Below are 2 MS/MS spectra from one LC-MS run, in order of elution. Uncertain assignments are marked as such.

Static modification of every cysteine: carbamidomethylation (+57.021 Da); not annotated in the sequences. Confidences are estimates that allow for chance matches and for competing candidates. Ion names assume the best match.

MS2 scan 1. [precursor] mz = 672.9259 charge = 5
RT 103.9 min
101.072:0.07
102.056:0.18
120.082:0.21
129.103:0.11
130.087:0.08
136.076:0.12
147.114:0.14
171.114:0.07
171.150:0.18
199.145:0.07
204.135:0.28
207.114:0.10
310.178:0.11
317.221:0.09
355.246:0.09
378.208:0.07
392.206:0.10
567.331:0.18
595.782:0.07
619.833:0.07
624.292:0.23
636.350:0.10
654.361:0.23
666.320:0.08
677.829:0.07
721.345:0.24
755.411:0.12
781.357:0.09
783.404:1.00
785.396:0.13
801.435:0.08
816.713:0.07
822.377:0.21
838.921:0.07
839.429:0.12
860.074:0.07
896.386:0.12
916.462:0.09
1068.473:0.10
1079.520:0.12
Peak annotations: y1 +K (147.114), y2 +G (204.135), y3 +L (317.221), y7 (801.435), y8 +D (916.462), y9 +Y (1079.520), y11^2 +FQ (677.829), y12^2 +S (721.345), y21^3 (822.377), y22^3 +L (860.074), b2 +VV (199.145), b3 +R (355.246), b5 +PD (567.331), b6 +S (654.361), b7 +E (783.404), b7^2 (392.206), b11^2 (619.833), b15^2 (838.921), y1-H2O (129.103), y1-NH3 (130.087), y10-NH3^2 (595.782), b6-H2O (636.350), a2 (171.150), a7 (755.411), internal LG (171.114), imm(Q) (101.072), imm(E) (102.056), imm(F) (120.082), imm(Y) (136.076), b15^2 isotope (839.429)
Leading candidate: VVRPDSELGERPPEDN[Deamidated]QSFQYDHEAFLGK
ID confidence: weak
Other candidates: VVRPDSELGERPPEDNQ[Deamidated]SFQYDHEAFLGK [weak]; VVRPDSELGERPPEDNQSFQYDHEAFLGK selected as M+1 [very weak]
Protein's organism: Homo sapiens

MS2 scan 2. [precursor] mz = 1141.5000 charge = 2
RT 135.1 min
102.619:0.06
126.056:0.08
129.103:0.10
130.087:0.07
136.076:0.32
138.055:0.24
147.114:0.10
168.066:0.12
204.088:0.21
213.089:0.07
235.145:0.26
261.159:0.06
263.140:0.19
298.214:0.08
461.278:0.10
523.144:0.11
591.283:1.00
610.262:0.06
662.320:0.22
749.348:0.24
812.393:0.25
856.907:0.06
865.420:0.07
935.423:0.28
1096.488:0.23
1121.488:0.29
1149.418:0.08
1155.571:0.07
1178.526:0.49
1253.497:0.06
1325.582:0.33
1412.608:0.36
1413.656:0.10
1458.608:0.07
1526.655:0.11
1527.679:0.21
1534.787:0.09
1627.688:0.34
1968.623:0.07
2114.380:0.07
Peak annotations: y1 +K (147.114), y5 (591.283), y6 +A (662.320), y7 +S (749.348), y8 +W (935.423), y10 +GE (1121.488), y11 +G (1178.526), y12 +F (1325.582), y13 +S (1412.608), y14 +N (1526.655), y15 +T (1627.688), b2 +YV (263.140), y1-H2O (129.103), y1-NH3 (130.087), a2 (235.145), imm(Y) (136.076)
Leading candidate: YVN[Deamidated]NYTNSFGGEWSAPDTMK
ID confidence: weak
Other candidates: YVNN[Deamidated]YTNSFGGEWSAPDTMK [very weak]; YVNNYTNSFGGEWSAPDTMK selected as M+1 [very weak]
Protein's organism: Homo sapiens

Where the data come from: The origin of the sample is Homo sapiens. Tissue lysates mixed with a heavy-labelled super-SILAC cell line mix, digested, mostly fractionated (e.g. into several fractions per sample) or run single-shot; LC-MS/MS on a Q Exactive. The sample: strain: HMEC; material: cell line. Digestion enzyme: trypsin. Fragmentation used: HCD.